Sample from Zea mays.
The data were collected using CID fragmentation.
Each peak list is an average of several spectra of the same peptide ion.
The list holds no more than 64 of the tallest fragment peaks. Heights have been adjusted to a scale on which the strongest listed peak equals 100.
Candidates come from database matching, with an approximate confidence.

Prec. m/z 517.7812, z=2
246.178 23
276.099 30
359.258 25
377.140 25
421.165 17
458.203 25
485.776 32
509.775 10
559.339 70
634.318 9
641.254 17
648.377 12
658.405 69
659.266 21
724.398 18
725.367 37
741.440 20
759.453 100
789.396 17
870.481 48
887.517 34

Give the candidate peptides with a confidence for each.
M[Oxidation]QTVAELVK [0.99]

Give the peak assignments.
ion	m/z
y2	246.178
y3	359.258
y5	559.339
y6	658.405
y7	759.453
y8	887.517
b2	276.099
b3	377.140
y7-H2O	741.440
y8-NH3	870.481
b4-H2O	458.203
b6-NH3	659.266
b7-CH4SO	725.367
precursor-CH4SO²⁺	485.776